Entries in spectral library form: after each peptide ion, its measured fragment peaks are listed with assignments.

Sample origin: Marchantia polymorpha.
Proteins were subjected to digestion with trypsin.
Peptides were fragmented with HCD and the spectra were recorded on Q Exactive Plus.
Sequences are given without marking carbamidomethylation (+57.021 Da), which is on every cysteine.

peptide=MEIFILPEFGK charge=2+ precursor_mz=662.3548
[101.071,0.04]
[102.055,0.04] [immonium E]
[104.053,0.18] [immonium M]
[120.081,0.43] [immonium F]
[129.102,0.08] [y1-H2O]
[130.086,0.05] [y1-NH3]
[136.075,0.10]
[147.112,0.06] [y1]
[171.148,0.04]
[175.118,0.14]
[183.148,0.04]
[185.164,0.18]
[188.073,0.11]
[200.138,0.11]
[213.158,0.04]
[215.138,0.06]
[227.101,0.09] [int PE]
[228.133,0.06]
[233.094,0.38] [a2]
[233.164,0.18] [int IF-CO]
[261.089,1.00] [b2]
[261.159,0.19] [int IF]
[351.201,0.21] [y3]
[374.173,0.36] [b3]
[374.241,0.10] [int IFI]
[435.271,0.06]
[493.245,0.05] [a4]
[516.775,0.05]
[521.240,0.09] [b4]
[559.284,0.05] [y5-H2O]
[577.296,0.95] [y5]
[690.381,0.37] [y6]
[691.375,0.06]
[713.350,0.07]
[760.394,0.04]
[803.462,0.23] [y7]
[950.531,0.34] [y8]
[1063.617,0.16] [y9]
[1111.474,0.21]
[1224.544,0.09]
Confidence: firm, 99%

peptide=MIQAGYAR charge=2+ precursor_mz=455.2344
[101.071,0.15] [immonium Q]
[104.053,0.21] [immonium M]
[110.072,0.05]
[120.081,0.02]
[129.102,0.11]
[130.086,0.03]
[136.076,0.10] [immonium Y]
[143.118,0.04]
[147.113,0.03]
[155.081,0.04]
[157.133,0.03]
[158.092,0.03] [y1-NH3]
[172.115,0.28]
[175.119,0.16] [y1]
[183.076,0.03]
[185.164,0.05]
[193.097,0.02]
[200.102,0.03] [int QA]
[216.135,0.02]
[217.137,1.00] [a2]
[229.129,0.05] [y2-NH3]
[233.624,0.02] [y4²⁺]
[242.150,0.05] [int IQ]
[245.131,0.11] [b2]
[246.156,0.11] [y2]
[292.129,0.02] [int AGY]
[324.166,0.21]
[373.190,0.06] [b3]
[375.165,0.05]
[392.193,0.02] [y3-NH3]
[403.158,0.03]
[409.217,0.04] [y3]
[466.241,0.22] [y4]
[537.277,0.45] [y5]
[647.327,0.07]
[648.310,0.19] [y6-NH3]
[665.336,0.76] [y6]
[732.368,0.03]
[733.368,0.03]
[778.419,0.10] [y7]
Confidence: firm, 99%

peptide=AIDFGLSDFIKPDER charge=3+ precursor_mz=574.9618
[120.081,0.15] [immonium F]
[129.102,0.06]
[136.076,0.06]
[143.117,0.05] [int GL-CO]
[157.133,1.00] [a2]
[171.112,0.04] [int GL]
[175.119,0.12] [y1]
[185.128,0.30] [b2]
[201.124,0.03] [int LS]
[229.118,0.06] [int ID]
[235.107,0.17] [int DF-CO]
[263.102,0.12] [int DF]
[300.155,0.15] [b3]
[304.161,0.51] [y2]
[320.124,0.24] [int DFG]
[350.134,0.04] [int SDF]
[373.169,0.03] [int GLSD]
[405.212,0.03] [int FGLS]
[433.205,0.04] [int IDFG]
[452.746,0.03] [y7²⁺]
[510.261,0.03] [y8²⁺]
[516.240,0.28] [y4]
[520.238,0.05]
[553.777,0.13] [y9²⁺]
[587.344,0.03]
[588.358,0.03]
[610.317,0.05] [y10²⁺]
[638.829,0.25] [y11²⁺]
[644.336,0.20] [y5]
[712.362,0.17] [y12²⁺]
[757.420,0.14] [y6]
[760.877,0.03] [y13-H2O²⁺]
[769.877,0.30] [y13²⁺]
[782.332,0.05]
[904.485,0.12] [y7]
[973.507,0.03]
[1019.515,0.10] [y8]
[1106.546,0.21] [y9]
[1235.582,0.05]
[1276.647,0.04] [y11]
Confidence: firm, 99%

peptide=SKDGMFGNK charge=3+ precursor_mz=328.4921
[104.053,0.11] [immonium M]
[112.087,0.06]
[120.081,0.93] [immonium F]
[129.102,0.81] [y1-H2O]
[130.086,0.13] [y1-NH3]
[136.076,0.41]
[147.113,0.23] [y1]
[172.071,0.07]
[173.056,0.06]
[174.992,1.00]
[175.119,0.32]
[176.989,0.48]
[205.097,0.05]
[209.092,0.05]
[213.110,0.08]
[216.134,0.05] [b2]
[222.116,0.26]
[226.118,0.15]
[233.126,0.07] [y4²⁺]
[235.144,0.15]
[237.122,0.05]
[244.128,0.08] [y2-NH3]
[246.117,0.12]
[250.999,0.11]
[252.997,0.18]
[261.156,0.11] [y2]
[273.138,0.06]
[283.141,0.14]
[285.126,0.05]
[288.202,0.07]
[301.150,0.05] [y3-NH3]
[318.177,0.40] [y3]
[388.183,0.06] [b4]
[393.186,0.07]
[416.262,0.07]
[431.225,0.13]
[443.225,0.06]
[465.246,0.32] [y4]
[492.256,0.06]
[544.320,0.11]
Confidence: firm, 99%

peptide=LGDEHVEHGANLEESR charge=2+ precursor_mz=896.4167
[122.574,0.15]
[140.913,0.17]
[144.501,0.15]
[175.118,0.25] [y1]
[207.105,0.14]
[262.150,0.45] [y2]
[266.960,0.19]
[348.880,0.17]
[524.249,0.19]
[552.240,0.50] [b5]
[651.306,0.66] [b6]
[689.327,0.63] [y12²⁺]
[753.844,0.78] [y13²⁺]
[780.352,0.45] [b7]
[875.422,1.00] [y8]
[887.409,0.29] [prec-H2O²⁺]
[887.904,0.83] [prec-NH3²⁺]
[917.402,0.36] [b8]
[1000.423,0.20]
[1012.474,0.77] [y9]
[1129.480,0.24]
[1141.517,0.89] [y10]
[1240.573,0.53] [y11]
[1678.535,0.19]
Confidence: firm, 99%

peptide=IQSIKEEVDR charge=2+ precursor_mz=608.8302
[120.081,0.10]
[129.102,0.60]
[130.086,0.10]
[131.118,0.33]
[147.113,0.30]
[159.091,0.27]
[170.060,0.15]
[173.128,0.11]
[175.119,0.37] [y1]
[225.122,0.16] [b2-NH3]
[239.095,0.11]
[242.149,0.50] [b2]
[249.124,0.08]
[270.160,0.14]
[294.182,0.12]
[298.154,0.18]
[311.171,0.19] [b3-H2O]
[329.181,0.24] [b3]
[388.202,0.11] [y6²⁺]
[395.229,0.13]
[396.229,0.27]
[488.258,0.37] [y8²⁺]
[515.234,0.13]
[518.260,0.11] [y4]
[543.283,0.33] [y9-H2O²⁺]
[543.775,0.36] [y9-NH3²⁺]
[552.287,0.30] [y9²⁺]
[553.764,0.11]
[585.756,0.13]
[586.267,0.08]
[591.315,0.12]
[599.837,0.24]
[600.331,0.11]
[647.300,0.25] [y5]
[775.395,0.45] [y6]
[837.366,0.16]
[888.478,0.20] [y7]
[901.355,0.26]
[975.507,1.00] [y8]
[1029.464,0.08]
Confidence: firm, 99%